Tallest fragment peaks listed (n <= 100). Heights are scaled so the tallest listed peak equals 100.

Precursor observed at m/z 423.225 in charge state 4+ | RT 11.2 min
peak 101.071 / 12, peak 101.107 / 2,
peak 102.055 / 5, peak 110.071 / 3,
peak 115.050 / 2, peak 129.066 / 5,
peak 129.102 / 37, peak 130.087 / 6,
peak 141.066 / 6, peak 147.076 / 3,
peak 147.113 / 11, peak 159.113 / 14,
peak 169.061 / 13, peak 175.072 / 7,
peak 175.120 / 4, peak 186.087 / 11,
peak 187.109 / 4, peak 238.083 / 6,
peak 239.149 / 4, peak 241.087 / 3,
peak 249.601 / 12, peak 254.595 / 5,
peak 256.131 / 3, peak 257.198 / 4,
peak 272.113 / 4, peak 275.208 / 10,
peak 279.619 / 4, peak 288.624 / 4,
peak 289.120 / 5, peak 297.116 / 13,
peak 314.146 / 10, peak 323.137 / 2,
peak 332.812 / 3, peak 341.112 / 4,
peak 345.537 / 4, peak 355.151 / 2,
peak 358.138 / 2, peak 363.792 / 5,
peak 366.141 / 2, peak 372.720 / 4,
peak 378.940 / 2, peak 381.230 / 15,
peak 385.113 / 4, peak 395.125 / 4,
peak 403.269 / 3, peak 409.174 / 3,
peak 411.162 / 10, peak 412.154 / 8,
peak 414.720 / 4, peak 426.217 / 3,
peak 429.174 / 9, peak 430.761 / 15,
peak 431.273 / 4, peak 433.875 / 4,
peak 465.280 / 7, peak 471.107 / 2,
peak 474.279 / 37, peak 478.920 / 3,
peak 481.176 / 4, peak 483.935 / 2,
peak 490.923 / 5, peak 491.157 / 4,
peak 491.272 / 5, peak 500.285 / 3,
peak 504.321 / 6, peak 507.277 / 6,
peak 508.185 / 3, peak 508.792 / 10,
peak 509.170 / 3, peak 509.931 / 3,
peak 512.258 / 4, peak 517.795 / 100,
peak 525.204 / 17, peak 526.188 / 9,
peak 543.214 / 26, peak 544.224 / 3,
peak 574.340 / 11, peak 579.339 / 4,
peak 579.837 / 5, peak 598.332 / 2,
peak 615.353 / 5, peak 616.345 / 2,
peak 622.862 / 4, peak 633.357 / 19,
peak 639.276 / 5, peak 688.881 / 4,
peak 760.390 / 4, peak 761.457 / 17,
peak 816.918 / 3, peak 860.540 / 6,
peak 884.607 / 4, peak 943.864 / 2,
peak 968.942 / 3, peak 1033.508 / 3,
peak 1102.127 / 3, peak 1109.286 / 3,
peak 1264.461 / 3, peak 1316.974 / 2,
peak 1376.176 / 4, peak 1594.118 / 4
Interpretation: QGQDNLSSVKETQKK
Conf.: 99%
PTMs: none
Molecular formula: C69H120N22O27
Theoretical neutral mass: 1688.8693 Da
Precursor neutral mass: 1688.871 Da
Fragment assignments: 147.11 y1 | 275.21 y2 | 403.27 y3 | 504.32 y4 | 633.36 y5 | 761.46 y6 | 381.23 y6 2+ | 430.76 y7 2+ | 474.28 y8 2+ | 517.80 y9 2+ | 345.54 y9 3+ | 574.34 y10 2+ | 688.88 y12 2+ | 186.09 b2 | 314.15 b3 | 429.17 b4 | 543.21 b5 | 129.10 y1-H2O | 130.09 y1-NH3 | 257.20 y2-H2O | 615.35 y5-H2O | 372.72 y6-NH3 2+ | 465.28 y8-H2O 2+ | 508.79 y9-H2O 2+ | 169.06 b2-NH3 | 297.12 b3-NH3 | 411.16 b4-H2O | 412.15 b4-NH3 | 525.20 b5-H2O | 526.19 b5-NH3 | 639.28 b6-NH3 | 101.07 a1 | 147.08 internal SS-CO | 159.11 internal SV-CO | 175.07 internal SS | 187.11 internal SV | 358.14 internal QDN | 101.11 Imm-K | 102.06 Imm-E

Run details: Origin (species): Homo sapiens. Protease for the digest: trypsin. Dissociation method: HCD.